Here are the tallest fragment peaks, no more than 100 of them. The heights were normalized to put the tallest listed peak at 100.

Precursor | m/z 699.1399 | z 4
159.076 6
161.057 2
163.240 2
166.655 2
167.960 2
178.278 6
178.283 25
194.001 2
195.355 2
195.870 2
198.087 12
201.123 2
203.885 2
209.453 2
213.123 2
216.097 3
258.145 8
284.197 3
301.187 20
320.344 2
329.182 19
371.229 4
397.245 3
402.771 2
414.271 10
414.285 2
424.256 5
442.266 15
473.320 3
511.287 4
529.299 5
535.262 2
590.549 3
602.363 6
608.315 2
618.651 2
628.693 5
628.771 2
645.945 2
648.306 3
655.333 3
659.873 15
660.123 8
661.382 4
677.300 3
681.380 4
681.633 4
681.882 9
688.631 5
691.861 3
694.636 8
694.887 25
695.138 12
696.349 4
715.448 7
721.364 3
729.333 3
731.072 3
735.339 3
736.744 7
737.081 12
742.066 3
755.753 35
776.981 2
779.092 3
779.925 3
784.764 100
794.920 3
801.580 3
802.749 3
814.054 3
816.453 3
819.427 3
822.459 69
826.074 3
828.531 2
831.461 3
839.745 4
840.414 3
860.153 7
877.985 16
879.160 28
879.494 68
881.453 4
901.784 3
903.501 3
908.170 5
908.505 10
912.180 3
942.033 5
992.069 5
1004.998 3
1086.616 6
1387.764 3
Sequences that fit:
1. ASGLLSGPEVKPVTENKEELIEAVRK	99%
Modified residues: none | Chemical formula: C122H209N33O41 | Theoretical neutral mass: 2792.5284 Da | Matched intensity: 76% | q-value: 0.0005 | Neutral mass: 2792.530 Da | Residues whose order the peaks leave open: P8-E9, P12-V13, T14-K17, A23-K26
Peaks accounted for:
m/z 159.076: b2
m/z 198.087: b3-18
m/z 201.123: LS internal
m/z 216.097: b3
m/z 258.145: KE internal
m/z 284.197: GLL internal
m/z 301.187: a4
m/z 329.182: b4
m/z 371.229: SGLL internal
m/z 414.271: a5
m/z 424.256: b5-18
m/z 442.266: b5
m/z 473.320: y4
m/z 511.287: b6-18
m/z 529.299: b6
m/z 602.363: y5
m/z 659.873: b14-18^2+
m/z 661.382: y17^3+
m/z 681.380: y25^4+
m/z 681.633: y25^4+ 13C
m/z 681.882: y25^4+ 13C2
m/z 694.636: prec-18^4+
m/z 694.887: prec-17^4+
m/z 695.138: prec-17^4+ 13C
m/z 715.448: y6
m/z 736.744: y19^3+
m/z 737.081: y19^3+ 13C
m/z 755.753: y20^3+
m/z 779.925: y13^2+
m/z 784.764: y21^3+
m/z 822.459: y22^3+
m/z 828.531: y7
m/z 860.153: y23^3+
m/z 877.985: y15^2+
m/z 879.160: y24^3+
m/z 879.494: y24^3+ 13C
m/z 908.170: y25^3+
m/z 908.505: y25^3+ 13C
m/z 942.033: y16^2+
m/z 1086.616: y9

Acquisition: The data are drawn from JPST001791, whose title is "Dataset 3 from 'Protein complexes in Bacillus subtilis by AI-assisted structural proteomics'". Sample species: Bacillus subtilis subsp. subtilis str. 168. Recorded for this sample: strain: 168; material: cells, soluble proteome; treatment: in-cell crosslinking with DSSO; extract: crosslinked peptides enriched by cation exchange and size exclusion chromatography. The proteins had been digested by trypsin. Spectrometer: Orbitrap Fusion Lumos.